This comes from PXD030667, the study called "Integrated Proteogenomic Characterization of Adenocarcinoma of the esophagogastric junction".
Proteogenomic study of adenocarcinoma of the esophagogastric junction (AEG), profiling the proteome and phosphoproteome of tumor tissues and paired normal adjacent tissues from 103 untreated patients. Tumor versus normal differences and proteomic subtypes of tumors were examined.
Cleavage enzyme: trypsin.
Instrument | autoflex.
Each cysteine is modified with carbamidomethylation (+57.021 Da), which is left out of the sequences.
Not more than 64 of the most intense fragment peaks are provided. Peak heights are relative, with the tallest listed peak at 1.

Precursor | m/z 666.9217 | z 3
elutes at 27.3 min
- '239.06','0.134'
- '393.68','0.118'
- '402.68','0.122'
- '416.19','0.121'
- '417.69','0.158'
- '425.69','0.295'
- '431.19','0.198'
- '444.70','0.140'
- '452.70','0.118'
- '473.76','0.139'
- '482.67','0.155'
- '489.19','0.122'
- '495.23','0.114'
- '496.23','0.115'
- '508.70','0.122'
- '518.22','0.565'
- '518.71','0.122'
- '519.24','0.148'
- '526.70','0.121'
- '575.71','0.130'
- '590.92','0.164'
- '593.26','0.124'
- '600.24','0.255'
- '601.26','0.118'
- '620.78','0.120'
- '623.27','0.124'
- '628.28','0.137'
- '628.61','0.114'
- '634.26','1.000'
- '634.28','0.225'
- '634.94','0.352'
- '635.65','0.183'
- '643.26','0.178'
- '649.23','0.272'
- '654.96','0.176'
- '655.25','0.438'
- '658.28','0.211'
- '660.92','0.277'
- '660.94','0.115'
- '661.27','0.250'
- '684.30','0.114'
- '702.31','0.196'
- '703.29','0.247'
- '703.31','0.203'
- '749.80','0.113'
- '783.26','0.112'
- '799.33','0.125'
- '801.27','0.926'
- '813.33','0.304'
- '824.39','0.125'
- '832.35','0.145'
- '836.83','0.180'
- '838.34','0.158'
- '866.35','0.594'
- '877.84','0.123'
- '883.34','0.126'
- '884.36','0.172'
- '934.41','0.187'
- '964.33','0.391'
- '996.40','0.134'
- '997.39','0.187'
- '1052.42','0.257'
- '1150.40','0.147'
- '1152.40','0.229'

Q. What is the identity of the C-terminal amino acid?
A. K = lysine.

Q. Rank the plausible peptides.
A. PMKDETFGEYS[+79.9663]DNEEK
Estimated probability: 0.99

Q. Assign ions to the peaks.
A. b7-H2O²⁺ (416.19), b8-H2O²⁺ (444.70), y7²⁺ (482.67), b9²⁺ (518.22), y4 (519.24), y9²⁺ (575.71), y10-H3PO4²⁺ (600.24), b5 (601.26), y5 (634.26), y10²⁺ (649.23), precursor-H2O³⁺ (660.92), b6-H2O (684.30), b6 (702.31), y6-H3PO4 (703.29), y6-H2O (783.26), y6 (801.27), b14-H3PO4²⁺ (813.33), b7-NH3 (832.35), y7-H3PO4 (866.35), b15-H3PO4²⁺ (877.84), y7 (964.33), y9-H3PO4 (1052.42), y9 (1150.40)

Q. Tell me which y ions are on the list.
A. y4, y5, y6, y7, y9 and y10.

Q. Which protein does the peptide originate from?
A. Isoform 2 of Neural cell adhesion molecule L1 (L1CAM, P32004-2), residues 1167 to 1182; it is shared, with other genes numbering 1.

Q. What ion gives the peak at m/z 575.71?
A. The peak at m/z 575.71 is y9²⁺: the last 9 residues (GEYSDNEEK), charge 2+.